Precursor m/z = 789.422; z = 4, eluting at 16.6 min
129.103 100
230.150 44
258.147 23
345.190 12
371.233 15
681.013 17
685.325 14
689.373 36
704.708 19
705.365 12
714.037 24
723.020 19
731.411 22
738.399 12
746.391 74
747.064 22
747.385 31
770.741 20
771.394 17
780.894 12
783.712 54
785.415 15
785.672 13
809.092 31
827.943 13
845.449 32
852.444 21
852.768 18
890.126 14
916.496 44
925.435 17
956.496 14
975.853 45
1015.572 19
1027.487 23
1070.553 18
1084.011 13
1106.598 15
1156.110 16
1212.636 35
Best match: TKSGIIMPDTAKEKPQEGEVVAVGPGKMEK [0.90]
Elemental formula: C136H232N36O45S2
Calculated mass: 3153.6414 Da
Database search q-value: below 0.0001
Protein match: Co-chaperonin GroES (groES, A0A8S0XB40)
Measured neutral mass: 3153.659 Da
Peak annotations:
129.103 100 y1-H2O
230.150 44 b2
258.147 23 y2-H2O
345.190 12 y6++
371.233 15 internal SGII
681.013 17 b19+++
685.325 14 n/a
689.373 36 y6
704.708 19 n/a
705.365 12 n/a
714.037 24 b20+++
723.020 19 n/a
731.411 22 b7
738.399 12 n/a
746.391 74 y7
747.064 22 b21+++
747.385 31 n/a
770.741 20 b22+++
771.394 17 n/a
780.894 12 n/a
783.712 54 n/a
785.415 15 n/a
785.672 13 n/a
809.092 31 n/a
827.943 13 y16++
845.449 32 y8
852.444 21 y24+++
852.768 18 n/a
890.126 14 y25+++
916.496 44 y9
925.435 17 n/a
956.496 14 b18++
975.853 45 y28+++
1015.572 19 y10
1027.487 23 n/a
1070.553 18 b20++
1084.011 13 n/a
1106.598 15 y21++
1156.110 16 n/a
1212.636 35 y23++

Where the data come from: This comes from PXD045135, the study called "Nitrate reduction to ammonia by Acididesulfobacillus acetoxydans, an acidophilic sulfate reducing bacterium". The sample was taken from Acididesulfobacillus acetoxydans. Sample conditions: strain: DSM 29876; material: cells; medium: anoxic basal medium with glycerol and yeast extract; time: mid-exponential phase; treatment: nitrate as electron acceptor (20 mM nitrate). The digest was prepared with trypsin. Data were collected with HCD fragmentation on Orbitrap Exploris 480.